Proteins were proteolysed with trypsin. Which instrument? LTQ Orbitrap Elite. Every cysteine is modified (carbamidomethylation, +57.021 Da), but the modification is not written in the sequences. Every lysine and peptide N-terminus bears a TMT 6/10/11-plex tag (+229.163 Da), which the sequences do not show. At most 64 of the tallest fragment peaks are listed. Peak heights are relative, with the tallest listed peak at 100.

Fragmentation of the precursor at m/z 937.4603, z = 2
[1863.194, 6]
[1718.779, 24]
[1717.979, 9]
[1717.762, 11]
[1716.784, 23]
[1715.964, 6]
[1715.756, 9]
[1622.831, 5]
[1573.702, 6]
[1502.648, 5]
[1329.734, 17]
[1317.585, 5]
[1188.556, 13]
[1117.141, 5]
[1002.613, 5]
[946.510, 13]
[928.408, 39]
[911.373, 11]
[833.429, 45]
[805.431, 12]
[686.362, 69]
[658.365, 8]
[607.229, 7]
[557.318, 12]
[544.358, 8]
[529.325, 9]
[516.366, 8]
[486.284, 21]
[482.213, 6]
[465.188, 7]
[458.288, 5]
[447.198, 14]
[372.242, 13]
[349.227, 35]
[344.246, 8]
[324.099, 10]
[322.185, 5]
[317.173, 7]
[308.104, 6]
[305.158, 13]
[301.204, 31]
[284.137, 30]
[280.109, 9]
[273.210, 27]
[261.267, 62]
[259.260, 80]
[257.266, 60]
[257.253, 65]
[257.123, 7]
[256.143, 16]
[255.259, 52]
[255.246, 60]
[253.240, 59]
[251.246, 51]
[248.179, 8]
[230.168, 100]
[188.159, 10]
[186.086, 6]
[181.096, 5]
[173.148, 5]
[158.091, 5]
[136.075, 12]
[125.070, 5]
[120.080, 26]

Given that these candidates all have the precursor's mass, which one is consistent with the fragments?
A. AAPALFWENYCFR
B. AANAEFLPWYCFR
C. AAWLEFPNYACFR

The answer is AANAEFLPWYCFR, option B.

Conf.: confident, 99%
Peak labels:
imm F	120.080
imm Y	136.075
y(1)-NH3	158.091
tag ion	230.168
internal-ANA	257.123
a(1)	273.210
b(1)	301.204
y(2)-NH3	305.158
y(2)	322.185
a(2)	344.246
b(2)	372.242
internal-PWY	447.198
a(3)	458.288
y(3)-NH3	465.188
y(3)	482.213
b(3)	486.284
a(4)	529.325
b(4)	557.318
internal-PWYC	607.229
a(5)	658.365
b(5)	686.362
a(6)	805.431
b(6)	833.429
y(6)-NH3	911.373
y(6)	928.408
b(7)	946.510
y(8)	1188.556
y(9)	1317.585
y(12)	1573.702